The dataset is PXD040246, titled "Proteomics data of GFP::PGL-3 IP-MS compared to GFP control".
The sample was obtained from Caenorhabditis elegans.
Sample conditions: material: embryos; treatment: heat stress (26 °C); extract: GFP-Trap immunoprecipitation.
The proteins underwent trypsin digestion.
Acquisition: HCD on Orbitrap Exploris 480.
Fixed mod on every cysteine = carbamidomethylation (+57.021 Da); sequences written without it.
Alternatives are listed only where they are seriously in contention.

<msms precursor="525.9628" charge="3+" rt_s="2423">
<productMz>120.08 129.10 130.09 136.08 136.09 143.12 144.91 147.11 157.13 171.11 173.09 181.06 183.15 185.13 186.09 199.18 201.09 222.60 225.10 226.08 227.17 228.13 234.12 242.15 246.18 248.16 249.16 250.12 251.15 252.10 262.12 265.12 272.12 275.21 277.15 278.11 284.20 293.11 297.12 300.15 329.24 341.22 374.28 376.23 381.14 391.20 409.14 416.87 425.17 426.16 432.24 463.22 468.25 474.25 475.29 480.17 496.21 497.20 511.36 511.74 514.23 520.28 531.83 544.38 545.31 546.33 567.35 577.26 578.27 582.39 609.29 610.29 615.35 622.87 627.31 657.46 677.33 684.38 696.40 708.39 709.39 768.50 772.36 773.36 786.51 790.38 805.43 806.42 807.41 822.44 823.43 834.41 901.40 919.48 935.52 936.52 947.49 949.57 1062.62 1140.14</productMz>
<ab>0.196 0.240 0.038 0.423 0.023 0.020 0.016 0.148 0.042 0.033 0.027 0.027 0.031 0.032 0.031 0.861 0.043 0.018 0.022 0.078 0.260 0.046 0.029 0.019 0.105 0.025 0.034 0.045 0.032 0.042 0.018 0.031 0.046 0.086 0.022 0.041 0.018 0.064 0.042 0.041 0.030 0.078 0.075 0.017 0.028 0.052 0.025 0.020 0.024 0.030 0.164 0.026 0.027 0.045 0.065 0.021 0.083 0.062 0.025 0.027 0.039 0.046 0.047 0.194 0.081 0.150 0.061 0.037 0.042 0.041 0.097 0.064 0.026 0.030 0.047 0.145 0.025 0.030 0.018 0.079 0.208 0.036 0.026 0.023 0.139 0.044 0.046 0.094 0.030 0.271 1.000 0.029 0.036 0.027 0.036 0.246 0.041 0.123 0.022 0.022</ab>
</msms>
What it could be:
  QNAEALYELGIVKK, 0.99
Modified residues: none | Calculated monoisotopic mass: 1574.8668 Da | Protein's organism: Caenorhabditis elegans | Precursor neutral mass: 1574.867 Da | Order taken from the database: Q1-E4, G10-I11
Fragment annotation: 147.11 (y1) | 275.21 (y2) | 374.28 (y3) | 544.38 (y5) | 657.46 (y6) | 329.24 (y6++) | 786.51 (y7) | 949.57 (y8) | 475.29 (y8++) | 531.83 (y9++) | 567.35 (y10++) | 514.23 (b5) | 627.31 (b6) | 129.10 (y1-H2O) | 130.09 (y1-NH3) | 768.50 (y7-H2O) | 622.87 (y11-H2O++) | 225.10 (b2-H2O) | 226.08 (b2-NH3) | 297.12 (b3-NH3) | 425.17 (b4-H2O) | 426.16 (b4-NH3) | 496.21 (b5-H2O) | 497.20 (b5-NH3) | 609.29 (b6-H2O) | 610.29 (b6-NH3) | 772.36 (b7-H2O) | 901.40 (b8-H2O) | 520.28 (precursor-NH3+++) | 272.12 (internal-AEA) | 284.20 (internal-LGI) | 300.15 (internal-ELG) | 463.22 (internal-YELG) | 136.08 (Y immonium)